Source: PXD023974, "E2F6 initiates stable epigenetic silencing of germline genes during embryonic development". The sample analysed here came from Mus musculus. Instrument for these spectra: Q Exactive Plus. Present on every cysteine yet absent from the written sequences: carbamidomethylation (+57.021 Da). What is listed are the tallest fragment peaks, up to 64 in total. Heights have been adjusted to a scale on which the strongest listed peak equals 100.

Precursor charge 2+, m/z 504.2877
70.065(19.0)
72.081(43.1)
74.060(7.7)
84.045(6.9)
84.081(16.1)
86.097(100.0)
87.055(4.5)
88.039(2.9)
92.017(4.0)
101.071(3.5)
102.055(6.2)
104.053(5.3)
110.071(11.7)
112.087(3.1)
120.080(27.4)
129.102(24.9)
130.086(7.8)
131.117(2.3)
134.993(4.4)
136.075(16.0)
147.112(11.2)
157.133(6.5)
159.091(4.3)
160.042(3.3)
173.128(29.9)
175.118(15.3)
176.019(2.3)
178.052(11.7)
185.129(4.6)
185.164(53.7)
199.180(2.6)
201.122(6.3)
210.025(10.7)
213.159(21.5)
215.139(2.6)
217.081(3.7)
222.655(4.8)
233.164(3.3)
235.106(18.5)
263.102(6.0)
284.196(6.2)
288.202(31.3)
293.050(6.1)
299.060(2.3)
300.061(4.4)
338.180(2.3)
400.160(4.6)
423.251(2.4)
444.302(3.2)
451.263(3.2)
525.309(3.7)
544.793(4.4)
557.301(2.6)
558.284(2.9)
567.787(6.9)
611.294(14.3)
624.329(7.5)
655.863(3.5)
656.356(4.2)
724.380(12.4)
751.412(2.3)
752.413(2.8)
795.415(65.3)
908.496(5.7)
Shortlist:
1. VIALCLYR [very strong]
Elemental formula: C46H78N12O11S
Monoisotopic mass: 1006.5634 Da
Mass error: -2.5 ppm
Explained intensity: 50%
Protein: Cleavage and polyadenylation specificity factor subunit 1 (Cpsf1, Q9EPU4)
Assigned peaks: [(72.081, "imm(V)"), (86.097, "imm(L/I)"), (112.087, "imm(R-NH3)"), (136.075, "imm(Y)"), (157.133, "internal IA-CO"), (175.118, "y1"), (185.129, "internal IA"), (185.164, "a2"), (213.159, "b2"), (284.196, "b3"), (338.180, "y2"), (451.263, "y3"), (611.294, "y4"), (724.380, "y5"), (795.415, "y6"), (908.496, "y7")]